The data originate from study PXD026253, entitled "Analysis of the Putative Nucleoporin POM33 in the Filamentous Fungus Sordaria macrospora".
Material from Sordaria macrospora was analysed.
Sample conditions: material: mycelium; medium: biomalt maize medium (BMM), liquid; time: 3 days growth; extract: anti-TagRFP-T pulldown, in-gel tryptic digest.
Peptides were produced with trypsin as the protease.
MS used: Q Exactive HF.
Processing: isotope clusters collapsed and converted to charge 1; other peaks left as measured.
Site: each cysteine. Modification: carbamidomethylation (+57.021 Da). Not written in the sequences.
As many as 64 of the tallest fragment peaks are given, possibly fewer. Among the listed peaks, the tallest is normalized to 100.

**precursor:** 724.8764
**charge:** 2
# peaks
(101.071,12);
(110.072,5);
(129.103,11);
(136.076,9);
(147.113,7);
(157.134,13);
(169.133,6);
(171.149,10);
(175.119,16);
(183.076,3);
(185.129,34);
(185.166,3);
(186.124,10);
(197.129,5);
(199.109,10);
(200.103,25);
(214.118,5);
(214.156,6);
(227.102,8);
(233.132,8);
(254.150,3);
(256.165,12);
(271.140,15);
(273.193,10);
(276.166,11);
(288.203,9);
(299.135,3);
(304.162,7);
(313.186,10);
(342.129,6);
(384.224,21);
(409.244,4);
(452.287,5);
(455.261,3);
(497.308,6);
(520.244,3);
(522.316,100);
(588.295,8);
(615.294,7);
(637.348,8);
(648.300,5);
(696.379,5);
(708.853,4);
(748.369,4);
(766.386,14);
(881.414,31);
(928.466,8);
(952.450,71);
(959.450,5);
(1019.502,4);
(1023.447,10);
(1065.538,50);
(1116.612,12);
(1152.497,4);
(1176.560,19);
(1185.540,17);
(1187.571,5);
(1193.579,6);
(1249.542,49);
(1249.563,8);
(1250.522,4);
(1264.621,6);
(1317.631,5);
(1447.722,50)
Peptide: LAAQLADEDPHLR
Chance of being right: 0.99
Modified residues: none; Monoisotopic mass: 1447.7419 Da; Intensity explained: 59%; Protein match: Coatomer subunit gamma (SMACR_05435, A0A8S8ZPL8); Protein positions: 253-265; Neutral mass: 1447.738 Da
Peak labels: 101.071 -> Imm-Q; 110.072 -> Imm-H; 157.134 -> a2; 175.119 -> y1; 185.129 -> b2; 200.103 -> AQ internal; 256.165 -> b3; 271.140 -> AAQ internal; 288.203 -> y2; 313.186 -> AQL internal; 342.129 -> EDP internal; 384.224 -> b4; 497.308 -> b5; 522.316 -> y4; 588.295 -> y10-H2O++; 637.348 -> y5; 748.369 -> y6-H2O; 766.386 -> y6; 881.414 -> y7; 952.450 -> y8; 1065.538 -> y9; 1176.560 -> y10-NH3; 1193.579 -> y10; 1264.621 -> y11